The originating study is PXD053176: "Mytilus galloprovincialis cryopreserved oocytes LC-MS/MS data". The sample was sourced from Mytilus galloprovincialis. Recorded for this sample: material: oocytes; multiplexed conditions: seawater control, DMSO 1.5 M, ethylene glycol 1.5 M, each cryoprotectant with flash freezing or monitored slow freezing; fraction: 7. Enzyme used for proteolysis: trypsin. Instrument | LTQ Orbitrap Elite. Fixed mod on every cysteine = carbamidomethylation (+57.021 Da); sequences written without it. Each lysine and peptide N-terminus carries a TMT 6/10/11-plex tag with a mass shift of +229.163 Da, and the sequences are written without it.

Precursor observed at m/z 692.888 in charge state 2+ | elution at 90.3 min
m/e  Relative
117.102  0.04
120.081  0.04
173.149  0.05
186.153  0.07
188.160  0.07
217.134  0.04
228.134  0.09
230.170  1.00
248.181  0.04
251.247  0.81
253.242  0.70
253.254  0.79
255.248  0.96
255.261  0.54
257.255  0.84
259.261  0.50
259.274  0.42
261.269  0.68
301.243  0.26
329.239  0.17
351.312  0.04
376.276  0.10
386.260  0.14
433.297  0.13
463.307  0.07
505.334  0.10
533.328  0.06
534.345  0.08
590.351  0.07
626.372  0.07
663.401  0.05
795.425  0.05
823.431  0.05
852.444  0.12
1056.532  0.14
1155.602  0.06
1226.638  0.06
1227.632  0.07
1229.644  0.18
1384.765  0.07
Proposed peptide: VGFGTCTGK, probable, 90%
Monoisotopic mass: 1383.7586 Da | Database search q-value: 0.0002 | Source protein: Fumarylacetoacetase (MGAL_10B012253, A0A8B6HBA9) | Taxon: Mytilus galloprovincialis
Assigned peaks: F immonium 120.081, whole tag 230.170, a1 301.243, b1 329.239, y1 376.276, b2 386.260, y2 433.297, a3 505.334, b3 533.328, y3 534.345, b4 590.351, y5 795.425, y6 852.444, y8 1056.532, p 1384.765